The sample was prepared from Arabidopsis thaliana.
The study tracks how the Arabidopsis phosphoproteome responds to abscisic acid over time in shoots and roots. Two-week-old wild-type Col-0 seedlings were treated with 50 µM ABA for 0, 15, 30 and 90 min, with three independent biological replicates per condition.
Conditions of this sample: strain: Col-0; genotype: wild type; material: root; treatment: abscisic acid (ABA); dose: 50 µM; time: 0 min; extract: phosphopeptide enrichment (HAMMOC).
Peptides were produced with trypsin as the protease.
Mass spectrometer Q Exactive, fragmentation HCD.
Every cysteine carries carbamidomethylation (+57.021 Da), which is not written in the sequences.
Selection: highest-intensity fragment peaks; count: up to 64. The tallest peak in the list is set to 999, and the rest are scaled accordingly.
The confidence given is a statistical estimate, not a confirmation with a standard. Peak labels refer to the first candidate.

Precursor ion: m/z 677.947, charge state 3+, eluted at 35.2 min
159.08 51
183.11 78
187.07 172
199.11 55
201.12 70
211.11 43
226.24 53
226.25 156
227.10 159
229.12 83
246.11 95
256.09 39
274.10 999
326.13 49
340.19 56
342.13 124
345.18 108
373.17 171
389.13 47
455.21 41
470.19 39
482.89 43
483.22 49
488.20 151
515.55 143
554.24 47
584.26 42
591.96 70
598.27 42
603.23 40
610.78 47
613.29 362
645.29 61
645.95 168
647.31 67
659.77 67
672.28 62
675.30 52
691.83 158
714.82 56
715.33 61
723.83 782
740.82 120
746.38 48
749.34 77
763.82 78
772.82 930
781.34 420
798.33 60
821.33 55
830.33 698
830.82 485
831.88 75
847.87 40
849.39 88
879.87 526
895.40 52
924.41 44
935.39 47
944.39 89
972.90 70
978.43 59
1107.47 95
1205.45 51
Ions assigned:
1205.45: y9
603.23: y9 2+
659.77: y10 2+
772.82: y12 2+
830.33: y13 2+
879.87: y14 2+
944.39: y15 2+
972.90: y16 2+
274.10: b3
373.17: b4
488.20: b5
849.39: y7-H3PO4
978.43: y8-H3PO4
1107.47: y9-H3PO4
554.24: y9-H3PO4 2+
610.78: y10-H3PO4 2+
675.30: y11-H3PO4 2+
723.83: y12-H3PO4 2+
740.82: y12-CH4SO 2+
763.82: y12-H2O 2+
781.34: y13-H3PO4 2+
798.33: y13-CH4SO 2+
821.33: y13-H2O 2+
847.87: y14-CH4SO 2+
895.40: y15-H3PO4 2+
935.39: y15-H2O 2+
256.09: b3-H2O
470.19: b5-H2O
246.11: a3
345.18: a4
645.29: prec-H3PO4 3+
672.28: prec-NH3 3+
159.08: int(GE-CO)
187.07: int(GE)
199.11: int(PE-CO)
201.12: int(EV-CO)
211.11: int(EV-H2O)
227.10: int(PE)
229.12: int(EV)
340.19: int(PEI)
342.13: int(DPE)
455.21: int(DPEI)
598.27: int(PEIEE)
Interpretation: SGEVDPEIEES(+79.97)ESM(+15.99)NRK
Assignment confidence: 0.50
Runners-up: SGEVDPEIEESES(+79.97)M(+15.99)NRK (0.45)
Measured neutral mass: 2030.819 Da